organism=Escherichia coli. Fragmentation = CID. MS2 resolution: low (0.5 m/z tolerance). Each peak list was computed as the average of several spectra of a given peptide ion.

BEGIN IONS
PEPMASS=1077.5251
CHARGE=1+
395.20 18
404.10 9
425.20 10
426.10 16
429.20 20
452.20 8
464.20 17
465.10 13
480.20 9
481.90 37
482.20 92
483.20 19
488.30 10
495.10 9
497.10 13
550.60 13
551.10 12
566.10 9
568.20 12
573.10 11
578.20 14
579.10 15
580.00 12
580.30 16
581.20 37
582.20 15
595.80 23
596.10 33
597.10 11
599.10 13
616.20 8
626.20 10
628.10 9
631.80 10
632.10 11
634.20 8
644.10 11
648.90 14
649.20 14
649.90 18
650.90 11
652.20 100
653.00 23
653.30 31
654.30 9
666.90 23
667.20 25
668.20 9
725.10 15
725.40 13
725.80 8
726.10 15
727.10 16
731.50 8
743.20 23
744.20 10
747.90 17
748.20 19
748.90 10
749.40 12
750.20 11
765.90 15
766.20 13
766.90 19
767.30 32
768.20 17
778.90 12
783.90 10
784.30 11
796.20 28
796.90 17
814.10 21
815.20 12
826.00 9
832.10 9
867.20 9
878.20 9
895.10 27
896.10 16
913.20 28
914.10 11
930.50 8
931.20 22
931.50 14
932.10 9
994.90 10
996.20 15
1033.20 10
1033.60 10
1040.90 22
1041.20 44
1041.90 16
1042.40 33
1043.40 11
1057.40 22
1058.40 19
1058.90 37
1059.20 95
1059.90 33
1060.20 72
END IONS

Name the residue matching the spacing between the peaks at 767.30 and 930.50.
Between the peaks lies a gap of 163.20, matching tyrosine (Y), for which the residue mass is 163.06.

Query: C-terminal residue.
Lysine (K)

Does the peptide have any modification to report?
No.

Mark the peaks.
482.20 [y_4] | 581.20 [y_5 +V] | 652.20 [y_6 +A] | 767.30 [y_7 +D] | 930.50 [y_8 +Y] | 426.10 [b_3 +FYD] | 497.10 [b_4 +A] | 596.10 [b_5 +V] | 784.30 [b_7 +ST] | 931.20 [b_8 +F] | 578.20 [b_5-H2O] | 766.20 [b_7-H2O] | 1059.20 [p-H2O] | 483.20 [y_4 iso1] | 582.20 [y_5 iso1] | 597.10 [b_5 iso1] | 768.20 [y_7 iso1]

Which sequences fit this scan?
  FYDAVSTFK [99%]

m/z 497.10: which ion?
At m/z 497.10 the ion is b_4, which denotes the first 4 residues (FYDA), charge 1+.